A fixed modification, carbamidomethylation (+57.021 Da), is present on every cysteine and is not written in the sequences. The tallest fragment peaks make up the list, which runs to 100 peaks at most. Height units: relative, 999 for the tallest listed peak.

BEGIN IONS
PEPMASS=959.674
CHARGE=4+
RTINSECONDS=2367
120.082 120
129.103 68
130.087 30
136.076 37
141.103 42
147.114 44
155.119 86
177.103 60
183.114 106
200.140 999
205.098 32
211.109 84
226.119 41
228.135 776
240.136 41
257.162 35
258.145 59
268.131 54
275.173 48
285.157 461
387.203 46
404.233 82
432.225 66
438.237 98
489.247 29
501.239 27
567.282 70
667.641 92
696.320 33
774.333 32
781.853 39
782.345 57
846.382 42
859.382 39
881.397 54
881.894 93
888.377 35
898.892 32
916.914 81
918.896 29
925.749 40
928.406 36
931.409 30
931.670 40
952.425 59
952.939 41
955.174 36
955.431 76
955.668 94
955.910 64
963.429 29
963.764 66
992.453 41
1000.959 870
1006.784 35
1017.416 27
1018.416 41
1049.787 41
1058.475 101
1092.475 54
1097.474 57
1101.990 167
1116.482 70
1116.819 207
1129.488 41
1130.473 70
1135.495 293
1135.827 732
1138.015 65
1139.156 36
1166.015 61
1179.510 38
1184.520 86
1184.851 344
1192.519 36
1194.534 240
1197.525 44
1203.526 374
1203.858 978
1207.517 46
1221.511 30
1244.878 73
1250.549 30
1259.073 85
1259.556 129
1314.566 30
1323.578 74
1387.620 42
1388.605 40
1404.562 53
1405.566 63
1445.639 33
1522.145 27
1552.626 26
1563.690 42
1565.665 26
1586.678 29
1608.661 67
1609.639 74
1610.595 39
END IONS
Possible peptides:
  NLGFGGGSEENKEEGGASDPAAAQGMTREEYEEYQK (confidence 99%)
PTMs: none
Elemental formula: C159H239N45O64S
Protein match: Complexin-4 (CPLX4, Q7Z7G2)
Residues: 15-50
Neutral mass: 3834.667 Da
Fragment assignments: 200.140 a2, 1203.858 y34^3 iso1, 1000.959 y17^2, 228.135 b2, 1135.827 y32^3 iso1, 285.157 b3, 1203.526 y34^3, 1184.851 y33^3 iso1, 1135.495 y32^3, 1194.534 y22^2, 1116.819 y31^3 iso1, 1101.990 y19^2, 120.082 imm(F), 1058.475 y18^2, 438.237 y3, 881.894 y14^2 iso1, 667.641 y17^3, 1184.520 y33^3, 211.109 b2-NH3, 404.233 a4, 916.914 y15^2, 955.431 precursor-NH3^4, 1323.578 y24^2, 1116.482 y31^3, 567.282 y4, 129.103 y1-H2O, 963.764 y26^3 iso1, 432.225 b4, 1166.015 b25^2, 177.103 internal GF-CO, 952.425 y16^2, 258.145 y2-NH3, 1097.474 y30^3, 268.131 b3-NH3, 881.397 y14^2, 275.173 y2, 387.203 internal TRE, 147.114 y1, 1387.620 y25^2, 240.136 internal PAA, 992.453 y17-NH3^2, 859.382 y6, 781.853 b16^2, 136.076 imm(Y), 955.174 precursor-H2O^4, 257.162 a3, 696.320 y5, 205.098 internal GF, 130.087 y1-NH3, 1314.566 y24-H2O^2, 1250.549 y23-NH3^2, 489.247 b5, 963.429 y26^3

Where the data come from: The analysed material came from Homo sapiens. Enzyme: trypsin. Fragmentation method: HCD.